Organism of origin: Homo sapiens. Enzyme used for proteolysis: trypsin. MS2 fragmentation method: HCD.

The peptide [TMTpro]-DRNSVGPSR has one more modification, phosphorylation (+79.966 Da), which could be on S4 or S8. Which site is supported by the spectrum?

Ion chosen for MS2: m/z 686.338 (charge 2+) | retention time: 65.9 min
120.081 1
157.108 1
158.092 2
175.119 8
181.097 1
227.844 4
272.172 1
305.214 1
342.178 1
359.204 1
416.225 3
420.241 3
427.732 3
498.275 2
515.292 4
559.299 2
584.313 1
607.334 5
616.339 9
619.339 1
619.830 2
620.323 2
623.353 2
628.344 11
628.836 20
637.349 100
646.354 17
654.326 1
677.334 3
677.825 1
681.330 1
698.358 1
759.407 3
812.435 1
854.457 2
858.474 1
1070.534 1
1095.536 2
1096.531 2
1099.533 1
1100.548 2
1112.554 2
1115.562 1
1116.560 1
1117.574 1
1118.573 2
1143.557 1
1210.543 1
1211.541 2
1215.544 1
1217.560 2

So it is S4: [TMTpro]-DRNS[Phospho]VGPSR. A modification at S4 accounts for y3 at 359.204, y4 at 416.225 and y5 at 515.292, whereas one at S8 does not.

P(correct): 99%
What each peak is: 157.108 = y1-18; 158.092 = y1-17; 175.119 = y1; 305.214 = cleaved tag; 342.178 = y3-17; 359.204 = y3; 416.225 = y4; 420.241 = b1; 427.732 = y8-98(2+); 515.292 = y5; 584.313 = y6-98; 637.349 = prec-98(2+); 677.334 = prec-18(2+); 677.825 = prec-17(2+); 698.358 = y7-98; 759.407 = b4-98; 854.457 = y8-98; 858.474 = b5-98